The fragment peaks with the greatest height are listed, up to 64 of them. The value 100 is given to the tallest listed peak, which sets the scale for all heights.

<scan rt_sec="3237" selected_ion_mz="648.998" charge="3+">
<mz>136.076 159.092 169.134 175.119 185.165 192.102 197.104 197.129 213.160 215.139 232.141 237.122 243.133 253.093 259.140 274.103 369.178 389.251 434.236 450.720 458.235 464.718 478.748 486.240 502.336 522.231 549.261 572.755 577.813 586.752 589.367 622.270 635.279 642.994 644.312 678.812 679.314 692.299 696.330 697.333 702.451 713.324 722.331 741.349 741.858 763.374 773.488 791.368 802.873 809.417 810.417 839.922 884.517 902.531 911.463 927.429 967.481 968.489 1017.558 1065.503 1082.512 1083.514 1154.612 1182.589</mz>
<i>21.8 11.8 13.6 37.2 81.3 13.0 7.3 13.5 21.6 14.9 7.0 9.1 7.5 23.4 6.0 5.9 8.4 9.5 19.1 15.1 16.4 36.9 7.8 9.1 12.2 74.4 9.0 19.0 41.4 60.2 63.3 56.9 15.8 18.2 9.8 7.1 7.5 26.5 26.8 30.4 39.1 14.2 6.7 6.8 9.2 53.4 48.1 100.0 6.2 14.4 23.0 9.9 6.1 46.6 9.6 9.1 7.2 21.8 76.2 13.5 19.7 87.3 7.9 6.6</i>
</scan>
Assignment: GREYEGVHDEAISLLTR
Chance of being right: 0.99
Also possible: nothing close
Modified residues: none
Formula: C83H133N25O29
Calculated monoisotopic mass: 1943.9701 Da
Share of listed intensity explained: 62%
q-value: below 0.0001
Protein's organism: Myxococcus xanthus
Order taken from the database: G1-E5, L15-T16
Assigned peaks: [(136.08, "immonium Y"), (175.12, "y1"), (197.10, "b2-NH3"), (197.13, "int LT-H2O"), (215.14, "int LT"), (253.09, "int HD"), (259.14, "y2-NH3"), (389.25, "y3"), (464.72, "b8²⁺"), (502.34, "y4"), (522.23, "b9²⁺"), (577.81, "y10²⁺"), (586.75, "b10²⁺"), (589.37, "y5"), (622.27, "b11²⁺"), (635.28, "b5"), (642.99, "p-H2O³⁺"), (678.81, "b12²⁺"), (679.31, "b12²⁺ isotope"), (692.30, "b6"), (702.45, "y6"), (713.32, "b13-H2O²⁺"), (722.33, "b13²⁺"), (763.37, "a7"), (773.49, "y7"), (791.37, "b7"), (884.52, "y8-H2O"), (902.53, "y8"), (1017.56, "y9"), (1154.61, "y10")]

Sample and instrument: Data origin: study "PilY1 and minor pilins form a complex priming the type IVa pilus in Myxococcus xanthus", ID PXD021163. The biological source of the sample is Myxococcus xanthus DK 1622. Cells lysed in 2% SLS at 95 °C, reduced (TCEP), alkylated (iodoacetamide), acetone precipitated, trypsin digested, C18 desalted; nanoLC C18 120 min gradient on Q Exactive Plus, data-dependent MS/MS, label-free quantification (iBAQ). Sample details: strain: DK1622 derivative. Peptides were produced with trypsin as the protease.